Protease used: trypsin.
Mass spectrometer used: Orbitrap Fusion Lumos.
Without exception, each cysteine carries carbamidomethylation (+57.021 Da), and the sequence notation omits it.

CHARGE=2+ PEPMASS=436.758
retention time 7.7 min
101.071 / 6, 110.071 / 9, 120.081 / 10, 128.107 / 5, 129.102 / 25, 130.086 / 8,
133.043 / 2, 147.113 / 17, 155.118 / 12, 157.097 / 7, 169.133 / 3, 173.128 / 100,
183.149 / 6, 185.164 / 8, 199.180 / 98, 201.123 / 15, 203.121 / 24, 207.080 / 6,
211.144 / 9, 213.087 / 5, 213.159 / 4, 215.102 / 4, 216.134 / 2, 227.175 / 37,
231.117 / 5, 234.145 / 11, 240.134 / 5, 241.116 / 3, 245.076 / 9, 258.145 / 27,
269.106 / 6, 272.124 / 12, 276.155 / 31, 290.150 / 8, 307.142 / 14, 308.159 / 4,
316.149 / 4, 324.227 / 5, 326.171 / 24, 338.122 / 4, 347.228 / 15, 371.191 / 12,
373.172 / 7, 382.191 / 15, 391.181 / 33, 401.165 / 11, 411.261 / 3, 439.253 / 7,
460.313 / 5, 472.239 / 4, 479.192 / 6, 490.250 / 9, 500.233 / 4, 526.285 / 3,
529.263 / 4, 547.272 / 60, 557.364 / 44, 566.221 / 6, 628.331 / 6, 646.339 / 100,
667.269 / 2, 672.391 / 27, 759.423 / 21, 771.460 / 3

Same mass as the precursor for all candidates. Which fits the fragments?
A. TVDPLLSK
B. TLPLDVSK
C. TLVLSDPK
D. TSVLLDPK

Answer A: TVDPLLSK.

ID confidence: 99%
Labelled peaks: [(173.128, "a2"), (557.364, "y5"), (672.391, "y6"), (129.102, "y1-H2O"), (326.171, "int. DPL"), (147.113, "y1"), (347.228, "y3"), (201.123, "b2"), (234.145, "y2"), (130.086, "y1-NH3"), (439.253, "int. DPLL"), (324.227, "int. PLL"), (460.313, "y4"), (316.149, "b3"), (411.261, "int. PLLS"), (526.285, "b5"), (771.460, "y7"), (216.134, "y2-H2O")]
Probably mixed in: LLVGVDEK, 2+, precursor 436.76. Ions: b2 227.175, y2 276.155, y3 391.181, y4 490.250, y5 547.272, y6 646.339, y7 759.423